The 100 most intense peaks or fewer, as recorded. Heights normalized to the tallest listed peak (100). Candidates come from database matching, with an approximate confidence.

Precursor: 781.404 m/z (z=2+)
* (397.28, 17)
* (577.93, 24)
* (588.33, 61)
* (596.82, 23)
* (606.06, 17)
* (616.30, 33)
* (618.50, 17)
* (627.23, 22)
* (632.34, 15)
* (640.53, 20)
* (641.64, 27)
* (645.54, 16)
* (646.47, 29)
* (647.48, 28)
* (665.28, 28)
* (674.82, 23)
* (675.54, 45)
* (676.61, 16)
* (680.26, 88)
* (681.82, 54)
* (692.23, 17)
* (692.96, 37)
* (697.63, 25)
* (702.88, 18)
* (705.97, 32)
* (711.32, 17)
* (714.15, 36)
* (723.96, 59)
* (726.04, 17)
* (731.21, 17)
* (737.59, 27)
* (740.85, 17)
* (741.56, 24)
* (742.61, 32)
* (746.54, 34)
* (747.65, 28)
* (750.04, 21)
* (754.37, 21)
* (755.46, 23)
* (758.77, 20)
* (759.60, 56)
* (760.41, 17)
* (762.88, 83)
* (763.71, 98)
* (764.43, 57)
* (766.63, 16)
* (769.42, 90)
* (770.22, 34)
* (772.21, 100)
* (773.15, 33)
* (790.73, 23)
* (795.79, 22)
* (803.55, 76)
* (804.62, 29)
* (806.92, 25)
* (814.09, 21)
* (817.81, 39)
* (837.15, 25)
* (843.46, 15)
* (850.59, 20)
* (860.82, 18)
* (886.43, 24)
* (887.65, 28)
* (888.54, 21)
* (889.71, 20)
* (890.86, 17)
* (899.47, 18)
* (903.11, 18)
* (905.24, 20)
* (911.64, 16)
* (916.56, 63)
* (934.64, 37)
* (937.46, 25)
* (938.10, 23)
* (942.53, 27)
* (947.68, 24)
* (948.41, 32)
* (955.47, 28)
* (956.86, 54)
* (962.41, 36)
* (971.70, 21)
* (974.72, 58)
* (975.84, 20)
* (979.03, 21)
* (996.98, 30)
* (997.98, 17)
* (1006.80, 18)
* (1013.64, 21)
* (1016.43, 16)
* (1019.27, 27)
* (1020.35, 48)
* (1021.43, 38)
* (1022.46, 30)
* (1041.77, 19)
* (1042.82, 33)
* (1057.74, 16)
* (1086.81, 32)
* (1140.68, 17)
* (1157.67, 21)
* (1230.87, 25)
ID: DFAAAGLIGASGLEGGR - 99%
Modifications: none; Calculated mass: 1560.7896 Da; Bond coverage: 8 of 16; Precursor neutral mass: 1560.793 Da; Order taken from the database: F2-A4, G6-L7, G12-R17
Fragment ions: prec-H2O 2+ 772.21, y9 803.55, y10 916.56, y6 588.33, y16 2+ 723.96, b11 974.72, b8 759.60, y7 675.54, y8 746.54, y12 1086.81, b7 646.47, y9 M+1 804.62, b10 887.65, b8-H2O 741.56, y13 1157.67, b12-H2O 1013.64, b11 M+1 975.84, b8 M+1 760.41, a7 618.50, y7 M+1 676.61

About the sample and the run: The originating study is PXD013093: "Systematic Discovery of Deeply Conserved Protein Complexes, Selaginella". Taxonomy: Selaginella moellendorffii. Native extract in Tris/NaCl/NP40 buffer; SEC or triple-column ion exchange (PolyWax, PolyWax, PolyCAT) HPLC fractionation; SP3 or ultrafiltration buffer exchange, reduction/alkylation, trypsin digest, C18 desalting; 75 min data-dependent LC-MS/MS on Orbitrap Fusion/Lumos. Recorded for this sample: run type: fraction series; material: green tissue; extract: native protein extract, size exclusion chromatography; fraction: SEC fraction 33. Enzyme used for proteolysis: trypsin. What were the spectra measured on? Orbitrap Fusion Lumos. Fragment masses are of low resolution, good to about 0.5 m/z.